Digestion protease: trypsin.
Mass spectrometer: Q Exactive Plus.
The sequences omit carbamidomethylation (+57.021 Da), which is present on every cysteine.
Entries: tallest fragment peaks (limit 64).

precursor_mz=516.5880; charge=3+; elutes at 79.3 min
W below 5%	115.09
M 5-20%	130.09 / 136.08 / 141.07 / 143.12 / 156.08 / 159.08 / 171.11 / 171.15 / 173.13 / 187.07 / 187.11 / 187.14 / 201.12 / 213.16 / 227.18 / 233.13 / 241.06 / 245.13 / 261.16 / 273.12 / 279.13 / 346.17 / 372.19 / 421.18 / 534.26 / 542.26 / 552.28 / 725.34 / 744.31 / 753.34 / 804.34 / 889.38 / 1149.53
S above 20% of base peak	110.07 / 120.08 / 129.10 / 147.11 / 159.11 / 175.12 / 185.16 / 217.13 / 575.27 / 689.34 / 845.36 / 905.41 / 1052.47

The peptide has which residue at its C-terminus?
It is lysine (K).

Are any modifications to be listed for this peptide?
None to report.

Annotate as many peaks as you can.
147.11 → y1 +K
261.16 → y2 +N
552.28 → y4 +YQ
689.34 → y5 +H
905.41 → y7 +TD
1052.47 → y8 +F
1149.53 → y9 +P
575.27 → y9^2+
213.16 → b2 +LV
129.10 → y1-18
130.09 → y1-17
372.19 → y3-17
534.26 → y4-18
185.16 → a2
143.12 → int VA-28
159.08 → int AD-28
171.11 → int VA
187.07 → int AD
217.13 → int PF-28
245.13 → int PF
346.17 → int PFT
110.07 → imm. H
120.08 → imm. F
136.08 → imm. Y

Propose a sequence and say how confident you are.
#1 LVADPFTDHYQNK [0.99]

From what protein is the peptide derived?
RNA-binding protein musashi, putative (PBANKA_0817700, A0A509AIN5), residues 169 to 181.